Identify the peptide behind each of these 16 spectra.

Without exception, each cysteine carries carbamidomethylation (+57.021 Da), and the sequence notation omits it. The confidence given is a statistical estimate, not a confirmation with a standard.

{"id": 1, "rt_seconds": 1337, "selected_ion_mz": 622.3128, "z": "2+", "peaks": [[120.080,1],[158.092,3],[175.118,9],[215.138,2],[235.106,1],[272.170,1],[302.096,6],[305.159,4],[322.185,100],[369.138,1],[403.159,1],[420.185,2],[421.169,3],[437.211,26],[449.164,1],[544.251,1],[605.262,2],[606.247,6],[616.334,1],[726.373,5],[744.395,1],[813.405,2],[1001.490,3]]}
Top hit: ELSTSPVEEPR
Probability: 90%
Next best: none found
Mass error: +1.5 ppm; Explained intensity: 14%; Backbone bonds with an ion: 5 of 10; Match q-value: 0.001
Labelled peaks:
mz,ion
175.118,y_1
272.170,y_2
726.373,y_6
813.405,y_7
1001.490,y_9
158.092,y_1-NH3
215.138,a_2

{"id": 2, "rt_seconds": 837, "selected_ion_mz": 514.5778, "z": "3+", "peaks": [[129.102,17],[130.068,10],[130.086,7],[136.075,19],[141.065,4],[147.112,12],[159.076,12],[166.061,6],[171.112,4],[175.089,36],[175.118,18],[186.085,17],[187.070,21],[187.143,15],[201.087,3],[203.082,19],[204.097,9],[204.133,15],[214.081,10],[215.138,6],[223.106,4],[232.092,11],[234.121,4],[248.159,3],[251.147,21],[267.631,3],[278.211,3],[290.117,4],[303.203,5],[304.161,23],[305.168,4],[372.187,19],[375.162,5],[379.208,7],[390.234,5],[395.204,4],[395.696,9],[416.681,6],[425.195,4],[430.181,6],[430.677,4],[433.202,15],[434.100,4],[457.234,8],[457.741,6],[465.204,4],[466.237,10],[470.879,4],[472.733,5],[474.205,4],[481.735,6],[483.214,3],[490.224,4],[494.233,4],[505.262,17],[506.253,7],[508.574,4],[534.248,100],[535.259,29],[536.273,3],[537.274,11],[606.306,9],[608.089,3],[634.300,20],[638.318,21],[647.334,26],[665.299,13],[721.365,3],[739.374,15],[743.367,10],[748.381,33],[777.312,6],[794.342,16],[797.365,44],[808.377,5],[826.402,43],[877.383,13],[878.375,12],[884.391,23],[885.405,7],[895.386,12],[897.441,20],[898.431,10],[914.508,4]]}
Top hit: LHQDNGETITEER
Probability: 99%
Next best: none found
Mass error: -0.1 ppm; Explained intensity: 31%; Backbone bonds with an ion: 10 of 12; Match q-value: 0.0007
Labelled peaks:
mz,ion
175.118,y_1
304.161,y_2
433.202,y_3
534.248,y_4
267.631,y_4^2
647.334,y_5
748.381,y_6
251.147,b_2
379.208,b_3
494.233,b_4
665.299,b_6
794.342,b_7
895.386,b_8
777.312,b_7-NH3
877.383,b_8-H2O
466.237,a_4
508.574,prec-H2O^3

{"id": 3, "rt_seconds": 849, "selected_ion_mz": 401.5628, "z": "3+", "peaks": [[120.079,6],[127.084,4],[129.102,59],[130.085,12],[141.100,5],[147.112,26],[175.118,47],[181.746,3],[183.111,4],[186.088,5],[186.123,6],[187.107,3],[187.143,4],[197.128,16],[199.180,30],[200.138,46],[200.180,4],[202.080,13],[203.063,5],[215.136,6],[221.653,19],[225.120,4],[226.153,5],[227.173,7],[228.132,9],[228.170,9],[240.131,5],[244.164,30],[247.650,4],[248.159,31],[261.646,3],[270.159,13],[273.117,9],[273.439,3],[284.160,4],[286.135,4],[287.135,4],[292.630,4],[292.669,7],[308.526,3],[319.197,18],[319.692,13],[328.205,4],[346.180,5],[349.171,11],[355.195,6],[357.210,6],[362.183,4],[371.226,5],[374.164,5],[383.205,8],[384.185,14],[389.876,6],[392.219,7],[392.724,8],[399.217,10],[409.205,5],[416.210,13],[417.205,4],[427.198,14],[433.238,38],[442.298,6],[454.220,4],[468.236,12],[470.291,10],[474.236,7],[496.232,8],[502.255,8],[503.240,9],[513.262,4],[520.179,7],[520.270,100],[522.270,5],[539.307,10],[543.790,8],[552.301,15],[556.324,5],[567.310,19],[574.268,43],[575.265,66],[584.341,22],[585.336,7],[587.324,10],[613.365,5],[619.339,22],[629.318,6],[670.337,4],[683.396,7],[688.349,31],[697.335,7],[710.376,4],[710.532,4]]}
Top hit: VKEINVSNATK
Probability: 99%
Next best: none found
Mass error: -0.1 ppm; Explained intensity: 41%; Backbone bonds with an ion: 10 of 10; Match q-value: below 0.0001
Labelled peaks:
mz,ion
147.112,y_1
248.159,y_2
319.197,y_3
433.238,y_4
520.270,y_5
619.339,y_6
552.301,y_10^2
228.170,b_2
357.210,b_3
470.291,b_4
584.341,b_5
292.669,b_5^2
683.396,b_6
129.102,y_1-H2O
130.085,y_1-NH3
416.210,y_4-NH3
502.255,y_5-H2O
503.240,y_5-NH3
543.790,y_10-NH3^2
567.310,b_5-NH3
284.160,b_5-NH3^2
442.298,a_4
273.117,internal SNA
287.135,internal NAT
371.226,internal KEI
374.164,internal SNAT

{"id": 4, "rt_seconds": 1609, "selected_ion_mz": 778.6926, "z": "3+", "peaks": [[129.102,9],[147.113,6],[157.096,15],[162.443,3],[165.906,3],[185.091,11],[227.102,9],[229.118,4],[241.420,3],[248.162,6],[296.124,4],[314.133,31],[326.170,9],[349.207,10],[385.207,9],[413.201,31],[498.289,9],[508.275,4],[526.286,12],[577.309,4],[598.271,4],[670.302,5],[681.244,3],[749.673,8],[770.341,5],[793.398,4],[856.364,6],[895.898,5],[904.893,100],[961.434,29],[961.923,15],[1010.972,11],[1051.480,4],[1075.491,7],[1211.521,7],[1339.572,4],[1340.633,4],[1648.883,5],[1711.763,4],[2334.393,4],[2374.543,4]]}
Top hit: SPEVLPGDAEKCEESEEVTTK
Probability: 99%
Next best: none found
Mass error: -0.9 ppm; Explained intensity: 85%; Backbone bonds with an ion: 14 of 20; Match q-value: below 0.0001
Labelled peaks:
mz,ion
147.113,y_1
248.162,y_2
349.207,y_3
577.309,y_5
793.398,y_7
1051.480,y_9
1211.521,y_10
670.302,y_11^2
770.341,y_13^2
856.364,y_15^2
904.893,y_16^2
961.434,y_17^2
1010.972,y_18^2
1075.491,y_19^2
185.091,b_2
314.133,b_3
413.201,b_4
526.286,b_5
129.102,y_1-H2O
895.898,y_16-H2O^2
296.124,b_3-H2O
508.275,b_5-H2O
157.096,a_2
385.207,a_4
498.289,a_5
227.102,internal PE
229.118,internal EV
326.170,internal PEV

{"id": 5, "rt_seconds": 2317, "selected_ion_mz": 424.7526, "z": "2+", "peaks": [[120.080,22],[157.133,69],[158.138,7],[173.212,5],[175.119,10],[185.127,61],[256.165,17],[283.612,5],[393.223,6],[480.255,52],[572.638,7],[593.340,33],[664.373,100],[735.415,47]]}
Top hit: LAALSAFR
Probability: 99%
Next best: none found
Mass error: -1.1 ppm; Explained intensity: 96%; Backbone bonds with an ion: 6 of 7; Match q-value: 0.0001
Labelled peaks:
mz,ion
175.119,y_1
393.223,y_3
480.255,y_4
593.340,y_5
664.373,y_6
735.415,y_7
185.127,b_2
256.165,b_3
157.133,a_2
120.080,immonium F
158.138,a_2 M+1

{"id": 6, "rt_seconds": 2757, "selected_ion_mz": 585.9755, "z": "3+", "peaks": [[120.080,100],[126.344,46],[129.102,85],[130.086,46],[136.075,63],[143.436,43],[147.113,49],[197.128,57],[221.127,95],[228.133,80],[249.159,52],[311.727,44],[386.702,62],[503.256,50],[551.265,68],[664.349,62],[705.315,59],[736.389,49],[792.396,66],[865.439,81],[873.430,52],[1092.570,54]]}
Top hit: IPTPPNTSGVQLICMK
Probability: 90%
Next best: none found
Mass error: -0.7 ppm; Explained intensity: 33%; Backbone bonds with an ion: 4 of 15; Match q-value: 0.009
Labelled peaks:
mz,ion
147.113,y_1
551.265,y_4
664.349,y_5
865.439,b_9
1092.570,b_11
129.102,y_1-H2O
130.086,y_1-NH3

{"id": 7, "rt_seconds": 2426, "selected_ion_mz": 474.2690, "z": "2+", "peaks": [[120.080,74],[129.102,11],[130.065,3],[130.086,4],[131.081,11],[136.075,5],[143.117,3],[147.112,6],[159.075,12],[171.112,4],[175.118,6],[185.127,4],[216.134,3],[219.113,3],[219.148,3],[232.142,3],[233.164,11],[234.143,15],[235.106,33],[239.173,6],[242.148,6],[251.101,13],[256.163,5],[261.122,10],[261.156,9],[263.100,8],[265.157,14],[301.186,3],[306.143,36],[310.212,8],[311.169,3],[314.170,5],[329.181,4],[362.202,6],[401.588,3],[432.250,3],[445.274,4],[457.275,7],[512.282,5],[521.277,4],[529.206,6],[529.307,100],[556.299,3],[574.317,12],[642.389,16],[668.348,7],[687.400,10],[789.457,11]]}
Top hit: SAFLPSIGR
Probability: 99%
Next best: none found
Mass error: -0.2 ppm; Explained intensity: 60%; Backbone bonds with an ion: 6 of 8; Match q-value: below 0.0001
Labelled peaks:
mz,ion
175.118,y_1
232.142,y_2
432.250,y_4
529.307,y_5
265.157,y_5^2
642.389,y_6
789.457,y_7
159.075,b_2
306.143,b_3
512.282,y_5-NH3
131.081,a_2
143.117,internal IG-CO
171.112,internal IG
219.113,internal AF
233.164,internal FL-CO
261.156,internal FL
120.080,immonium F

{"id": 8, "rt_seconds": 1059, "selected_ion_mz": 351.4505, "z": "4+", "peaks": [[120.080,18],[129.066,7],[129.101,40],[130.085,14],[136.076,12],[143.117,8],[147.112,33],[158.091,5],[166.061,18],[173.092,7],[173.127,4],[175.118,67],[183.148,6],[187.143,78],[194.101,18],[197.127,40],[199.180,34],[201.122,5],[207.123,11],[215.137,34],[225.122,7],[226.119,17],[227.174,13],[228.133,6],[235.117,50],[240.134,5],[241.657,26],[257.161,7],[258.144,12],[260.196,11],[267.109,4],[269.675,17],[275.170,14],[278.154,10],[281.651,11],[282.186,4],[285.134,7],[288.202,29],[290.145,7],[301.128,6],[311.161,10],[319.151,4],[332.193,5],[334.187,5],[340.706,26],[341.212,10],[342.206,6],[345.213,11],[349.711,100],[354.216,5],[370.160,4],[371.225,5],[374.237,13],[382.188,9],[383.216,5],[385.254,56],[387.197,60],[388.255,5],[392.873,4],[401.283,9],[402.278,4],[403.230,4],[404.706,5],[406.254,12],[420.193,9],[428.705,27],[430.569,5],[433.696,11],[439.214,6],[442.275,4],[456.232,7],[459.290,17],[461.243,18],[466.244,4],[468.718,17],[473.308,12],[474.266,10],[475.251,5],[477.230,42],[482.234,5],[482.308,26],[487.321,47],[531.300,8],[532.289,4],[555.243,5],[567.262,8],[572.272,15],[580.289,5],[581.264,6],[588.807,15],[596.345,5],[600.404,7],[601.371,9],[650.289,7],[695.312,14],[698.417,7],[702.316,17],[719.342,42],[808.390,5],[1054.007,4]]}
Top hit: ILDKEHANPPLR
Probability: 99%
Next best: none found
Mass error: +0.0 ppm; Explained intensity: 20%; Backbone bonds with an ion: 7 of 11; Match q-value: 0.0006
Labelled peaks:
mz,ion
175.118,y_1
288.202,y_2
385.254,y_3
482.308,y_4
241.657,y_4^2
596.345,y_5
588.807,y_10^2
392.873,y_10^3
430.569,y_11^3
227.174,b_2
461.243,b_8^2
158.091,y_1-NH3
580.289,y_10-NH3^2
199.180,a_2

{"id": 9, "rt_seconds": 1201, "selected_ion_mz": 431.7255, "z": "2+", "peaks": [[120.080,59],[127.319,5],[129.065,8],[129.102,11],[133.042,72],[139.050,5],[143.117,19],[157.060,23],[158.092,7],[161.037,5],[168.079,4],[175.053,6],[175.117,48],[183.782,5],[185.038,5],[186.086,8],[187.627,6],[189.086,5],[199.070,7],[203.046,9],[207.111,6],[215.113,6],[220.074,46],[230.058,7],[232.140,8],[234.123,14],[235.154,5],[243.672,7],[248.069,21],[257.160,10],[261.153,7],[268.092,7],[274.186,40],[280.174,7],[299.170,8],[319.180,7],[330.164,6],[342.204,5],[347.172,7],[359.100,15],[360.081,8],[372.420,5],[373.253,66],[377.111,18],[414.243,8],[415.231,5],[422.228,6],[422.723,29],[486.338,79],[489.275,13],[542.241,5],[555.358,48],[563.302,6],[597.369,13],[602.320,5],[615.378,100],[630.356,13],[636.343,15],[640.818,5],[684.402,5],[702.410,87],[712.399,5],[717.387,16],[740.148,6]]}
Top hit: CSELVVR
Probability: 99%
Next best: none found
Mass error: -1.6 ppm; Explained intensity: 60%; Backbone bonds with an ion: 6 of 6; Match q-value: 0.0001
Labelled peaks:
mz,ion
175.117,y_1
274.186,y_2
373.253,y_3
486.338,y_4
243.672,y_4^2
615.378,y_5
702.410,y_6
248.069,b_2
377.111,b_3
158.092,y_1-NH3
257.160,y_2-NH3
597.369,y_5-H2O
684.402,y_6-H2O
230.058,b_2-H2O
359.100,b_3-H2O
133.042,a_1
220.074,a_2
422.723,prec-H2O^2
330.164,internal SEL

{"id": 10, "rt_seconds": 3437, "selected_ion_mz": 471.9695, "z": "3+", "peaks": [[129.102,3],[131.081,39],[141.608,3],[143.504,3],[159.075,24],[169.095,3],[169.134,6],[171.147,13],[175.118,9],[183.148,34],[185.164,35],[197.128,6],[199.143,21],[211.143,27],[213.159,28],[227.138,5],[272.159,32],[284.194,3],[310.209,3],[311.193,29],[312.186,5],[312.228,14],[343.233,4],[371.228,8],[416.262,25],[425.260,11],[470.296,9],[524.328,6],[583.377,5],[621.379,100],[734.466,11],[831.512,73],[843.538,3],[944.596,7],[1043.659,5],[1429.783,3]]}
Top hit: SALVVLPLPVLHR
Probability: 99%
Next best: none found
Mass error: -0.1 ppm; Explained intensity: 96%; Backbone bonds with an ion: 10 of 12; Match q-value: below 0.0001
Labelled peaks:
mz,ion
175.118,y_1
425.260,y_3
524.328,y_4
621.379,y_5
311.193,y_5^2
734.466,y_6
831.512,y_7
416.262,y_7^2
944.596,y_8
1043.659,y_9
159.075,b_2
272.159,b_3
371.228,b_4
470.296,b_5
583.377,b_6
131.081,a_2
343.233,a_4
169.134,internal PV-CO
171.147,internal VV-CO
183.148,internal LP-CO
185.164,internal LV-CO
197.128,internal PV
199.143,internal VV
211.143,internal LP
213.159,internal LV
284.194,internal ALV
310.209,internal VLP
312.228,internal LVV

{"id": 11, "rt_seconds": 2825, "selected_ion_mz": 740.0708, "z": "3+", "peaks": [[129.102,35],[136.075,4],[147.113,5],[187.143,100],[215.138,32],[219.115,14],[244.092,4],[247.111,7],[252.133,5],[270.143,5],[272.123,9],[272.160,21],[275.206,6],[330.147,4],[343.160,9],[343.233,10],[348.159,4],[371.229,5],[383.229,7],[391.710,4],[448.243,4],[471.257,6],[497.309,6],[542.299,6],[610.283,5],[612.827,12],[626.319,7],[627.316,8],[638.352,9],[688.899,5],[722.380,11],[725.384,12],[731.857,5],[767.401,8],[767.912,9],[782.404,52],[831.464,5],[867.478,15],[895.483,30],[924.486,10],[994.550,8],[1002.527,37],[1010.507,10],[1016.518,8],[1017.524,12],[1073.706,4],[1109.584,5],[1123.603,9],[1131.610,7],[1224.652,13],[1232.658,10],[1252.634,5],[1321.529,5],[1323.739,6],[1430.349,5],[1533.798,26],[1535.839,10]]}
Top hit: TLGVDAKPALEEVLGSSEFKK
Probability: 99%
Next best: none found
Mass error: +0.6 ppm; Explained intensity: 69%; Backbone bonds with an ion: 14 of 20; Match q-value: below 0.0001
Labelled peaks:
mz,ion
147.113,y_1
275.206,y_2
638.352,y_5
725.384,y_6
782.404,y_7
391.710,y_7^2
895.483,y_8
448.243,y_8^2
994.550,y_9
1123.603,y_10
1252.634,y_11
1533.798,y_14
767.401,y_14^2
831.464,y_15^2
924.486,y_17^2
1002.527,y_19^2
215.138,b_2
272.160,b_3
371.229,b_4
1224.652,b_12
612.827,b_12^2
1323.739,b_13
129.102,y_1-H2O
187.143,a_2
343.233,a_4
272.123,internal GVD
343.160,internal GVDA

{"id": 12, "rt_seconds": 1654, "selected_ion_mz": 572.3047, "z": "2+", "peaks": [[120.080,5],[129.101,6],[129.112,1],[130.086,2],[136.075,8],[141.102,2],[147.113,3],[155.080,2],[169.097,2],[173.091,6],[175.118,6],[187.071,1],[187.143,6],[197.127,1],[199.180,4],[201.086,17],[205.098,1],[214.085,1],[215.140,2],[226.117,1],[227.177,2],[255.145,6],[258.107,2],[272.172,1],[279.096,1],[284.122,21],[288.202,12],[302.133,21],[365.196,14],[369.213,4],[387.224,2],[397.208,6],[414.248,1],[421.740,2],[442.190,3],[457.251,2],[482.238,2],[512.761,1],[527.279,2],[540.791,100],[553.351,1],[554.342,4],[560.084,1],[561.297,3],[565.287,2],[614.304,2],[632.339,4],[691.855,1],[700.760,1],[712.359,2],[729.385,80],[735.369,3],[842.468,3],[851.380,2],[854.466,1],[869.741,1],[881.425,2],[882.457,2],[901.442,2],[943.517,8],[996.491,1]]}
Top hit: AETLPAGTDLR
Probability: 99%
Next best: none found
Mass error: +1.5 ppm; Explained intensity: 55%; Backbone bonds with an ion: 7 of 10; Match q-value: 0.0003
Labelled peaks:
mz,ion
175.118,y_1
288.202,y_2
561.297,y_5
632.339,y_6
729.385,y_7
365.196,y_7^2
842.468,y_8
421.740,y_8^2
943.517,y_9
201.086,b_2
302.133,b_3
712.359,y_7-NH3
284.122,b_3-H2O
397.208,b_4-H2O
173.091,a_2
141.102,internal PA-CO
169.097,internal PA
187.143,internal TL-CO
197.127,internal TL-H2O
215.140,internal TL
226.117,internal PAG
442.190,internal PAGTD
129.112,immonium R

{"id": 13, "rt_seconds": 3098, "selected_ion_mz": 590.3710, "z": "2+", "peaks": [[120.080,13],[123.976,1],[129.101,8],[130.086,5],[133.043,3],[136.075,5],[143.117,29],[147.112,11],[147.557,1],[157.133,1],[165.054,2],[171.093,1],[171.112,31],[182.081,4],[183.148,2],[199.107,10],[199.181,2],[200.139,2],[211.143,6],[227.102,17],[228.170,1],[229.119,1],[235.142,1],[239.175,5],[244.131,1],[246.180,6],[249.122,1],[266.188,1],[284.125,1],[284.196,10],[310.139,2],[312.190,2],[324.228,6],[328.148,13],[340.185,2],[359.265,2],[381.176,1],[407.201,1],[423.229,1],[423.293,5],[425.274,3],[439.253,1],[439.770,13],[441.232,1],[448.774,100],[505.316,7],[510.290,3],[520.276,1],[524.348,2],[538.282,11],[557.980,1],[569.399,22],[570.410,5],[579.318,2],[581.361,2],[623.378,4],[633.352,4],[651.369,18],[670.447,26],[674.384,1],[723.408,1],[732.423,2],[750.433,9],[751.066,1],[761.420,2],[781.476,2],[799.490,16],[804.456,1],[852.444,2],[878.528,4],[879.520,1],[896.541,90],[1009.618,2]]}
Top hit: GLLPETPLIVK
Probability: 99%
Next best: none found
Mass error: -0.0 ppm; Explained intensity: 84%; Backbone bonds with an ion: 8 of 10; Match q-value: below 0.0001
Labelled peaks:
mz,ion
147.112,y_1
246.180,y_2
359.265,y_3
569.399,y_5
670.447,y_6
799.490,y_7
896.541,y_8
448.774,y_8^2
1009.618,y_9
505.316,y_9^2
171.112,b_2
284.196,b_3
510.290,b_5
129.101,y_1-H2O
130.086,y_1-NH3
228.170,y_2-H2O
781.476,y_7-H2O
878.528,y_8-H2O
879.520,y_8-NH3
439.770,y_8-H2O^2
266.188,b_3-H2O
143.117,a_2
581.361,prec-H2O^2
183.148,internal LP-CO
199.107,internal TP
211.143,internal LP
227.102,internal PE
310.139,internal PET-H2O
312.190,internal TPL
324.228,internal LLP
328.148,internal PET
340.185,internal LPE
423.293,internal PLIV
425.274,internal TPLI
441.232,internal LPET
538.282,internal PETPL
651.369,internal PETPLI

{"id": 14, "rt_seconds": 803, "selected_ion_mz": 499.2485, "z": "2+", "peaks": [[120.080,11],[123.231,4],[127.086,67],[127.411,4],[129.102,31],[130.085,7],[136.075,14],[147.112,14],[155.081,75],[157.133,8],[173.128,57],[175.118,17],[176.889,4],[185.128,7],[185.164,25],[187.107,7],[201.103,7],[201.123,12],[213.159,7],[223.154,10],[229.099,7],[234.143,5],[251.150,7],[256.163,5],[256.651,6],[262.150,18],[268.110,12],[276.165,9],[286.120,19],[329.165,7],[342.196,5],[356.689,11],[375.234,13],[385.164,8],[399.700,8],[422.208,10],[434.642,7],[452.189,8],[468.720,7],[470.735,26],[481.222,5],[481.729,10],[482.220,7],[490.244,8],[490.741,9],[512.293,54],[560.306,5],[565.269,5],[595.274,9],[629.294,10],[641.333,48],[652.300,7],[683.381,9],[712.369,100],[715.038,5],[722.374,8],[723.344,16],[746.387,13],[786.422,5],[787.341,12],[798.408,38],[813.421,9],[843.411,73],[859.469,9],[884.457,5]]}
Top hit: GPMAEHLSR
Probability: 99%
Next best: none found
Mass error: +1.3 ppm; Explained intensity: 63%; Backbone bonds with an ion: 8 of 8; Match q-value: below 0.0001
Labelled peaks:
mz,ion
175.118,y_1
262.150,y_2
375.234,y_3
512.293,y_4
256.651,y_4^2
641.333,y_5
712.369,y_6
356.689,y_6^2
843.411,y_7
422.208,y_7^2
470.735,y_8^2
155.081,b_2
286.120,b_3
268.110,b_3-H2O
127.086,a_2
490.244,prec-H2O^2
173.128,internal LS-CO
201.103,internal PM-CO
201.123,internal LS
223.154,internal HL-CO
229.099,internal PM
251.150,internal HL
490.741,prec-H2O^2 M+1

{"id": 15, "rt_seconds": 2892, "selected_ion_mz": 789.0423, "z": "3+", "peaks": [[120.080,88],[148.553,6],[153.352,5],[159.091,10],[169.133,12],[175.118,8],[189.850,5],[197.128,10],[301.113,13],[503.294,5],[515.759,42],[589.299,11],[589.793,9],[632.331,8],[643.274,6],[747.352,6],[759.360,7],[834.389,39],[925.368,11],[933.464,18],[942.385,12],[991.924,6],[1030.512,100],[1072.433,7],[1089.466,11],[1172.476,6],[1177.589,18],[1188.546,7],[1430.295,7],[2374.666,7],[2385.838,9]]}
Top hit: DGQVENNAGGFVFPVSDETQVR
Probability: 99%
Next best: none found
Mass error: +2.9 ppm; Explained intensity: 85%; Backbone bonds with an ion: 12 of 21; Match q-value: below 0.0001
Labelled peaks:
mz,ion
175.118,y_1
503.294,y_4
632.331,y_5
747.352,y_6
834.389,y_7
933.464,y_8
1030.512,y_9
515.759,y_9^2
1177.589,y_10
589.299,y_10^2
301.113,b_3
643.274,b_6
942.385,b_10
1089.466,b_11
1188.546,b_12
925.368,b_10-NH3
1072.433,b_11-NH3
169.133,internal PV-CO
197.128,internal PV
120.080,immonium F

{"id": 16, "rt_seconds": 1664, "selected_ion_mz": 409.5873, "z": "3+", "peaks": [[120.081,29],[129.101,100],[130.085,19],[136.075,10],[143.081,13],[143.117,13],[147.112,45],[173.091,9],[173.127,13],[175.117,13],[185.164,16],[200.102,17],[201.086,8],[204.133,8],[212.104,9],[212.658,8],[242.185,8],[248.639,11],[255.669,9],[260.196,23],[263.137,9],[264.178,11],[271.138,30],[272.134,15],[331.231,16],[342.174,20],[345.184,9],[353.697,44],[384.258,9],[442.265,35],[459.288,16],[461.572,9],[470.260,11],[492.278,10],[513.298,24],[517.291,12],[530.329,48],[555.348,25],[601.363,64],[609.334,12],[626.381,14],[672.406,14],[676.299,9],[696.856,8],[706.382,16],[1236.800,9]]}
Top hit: LKAELAAAQAIK
Probability: 99%
Next best: none found
Mass error: +0.5 ppm; Explained intensity: 57%; Backbone bonds with an ion: 9 of 11; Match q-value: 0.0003
Labelled peaks:
mz,ion
147.112,y_1
260.196,y_2
331.231,y_3
459.288,y_4
530.329,y_5
601.363,y_6
672.406,y_7
242.185,b_2
442.265,b_4
555.348,b_5
626.381,b_6
129.101,y_1-H2O
130.085,y_1-NH3
513.298,y_5-NH3
271.138,internal AAQ
342.174,internal AAAQ

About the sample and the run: The sample analysed here came from Caenorhabditis elegans. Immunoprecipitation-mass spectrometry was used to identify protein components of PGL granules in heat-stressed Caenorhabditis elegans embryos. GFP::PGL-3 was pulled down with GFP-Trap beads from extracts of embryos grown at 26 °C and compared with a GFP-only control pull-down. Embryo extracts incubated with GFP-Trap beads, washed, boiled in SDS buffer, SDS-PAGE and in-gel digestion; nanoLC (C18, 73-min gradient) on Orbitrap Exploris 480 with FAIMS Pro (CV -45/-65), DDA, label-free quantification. Sample details: material: embryos; treatment: heat stress (26 °C); extract: GFP-Trap immunoprecipitation. The proteins were cleaved with trypsin. The fragmentation method was HCD, and the measurements were made on Orbitrap Exploris 480.